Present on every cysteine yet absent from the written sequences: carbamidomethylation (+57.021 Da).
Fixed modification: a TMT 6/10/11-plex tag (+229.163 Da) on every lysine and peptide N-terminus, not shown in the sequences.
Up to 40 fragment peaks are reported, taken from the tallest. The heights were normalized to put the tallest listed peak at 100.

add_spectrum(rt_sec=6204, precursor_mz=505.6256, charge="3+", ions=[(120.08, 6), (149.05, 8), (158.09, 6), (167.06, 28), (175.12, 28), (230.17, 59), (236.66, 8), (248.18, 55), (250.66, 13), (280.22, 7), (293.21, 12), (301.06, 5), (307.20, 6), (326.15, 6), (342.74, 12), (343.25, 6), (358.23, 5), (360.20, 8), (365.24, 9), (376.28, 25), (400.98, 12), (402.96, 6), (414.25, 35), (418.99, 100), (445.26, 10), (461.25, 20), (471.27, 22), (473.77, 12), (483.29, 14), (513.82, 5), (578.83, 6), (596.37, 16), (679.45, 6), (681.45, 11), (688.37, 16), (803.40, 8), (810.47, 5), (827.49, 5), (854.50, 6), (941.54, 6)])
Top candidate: RNLVDNITGQR, secure
PTMs: only the fixed ones | Molecular formula: C60[13C]4H112N21[15N]O20 | Monoisotopic mass: 1513.8528 Da | Bond coverage: 8 of 10 | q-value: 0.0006 | Protein's organism: Homo sapiens | Precursor neutral mass: 1513.855 Da | Specificity: one end was not made by the enzyme | Order not fixed by the main ion series: R1-N2, G9-Q10
Explained peaks:
175.12,y1
360.20,y3
461.25,y4
688.37,y6
803.40,y7
250.66,b2++
307.20,b3++
827.49,b5
414.25,b5++
941.54,b6
471.27,b6++
158.09,y1-NH3
483.29,b2-NH3
596.37,b3-NH3
810.47,b5-NH3
230.17,whole tag

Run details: The sample material stems from Homo sapiens. For digestion, trypsin was used. Instrument = Q Exactive; fragmentation = HCD.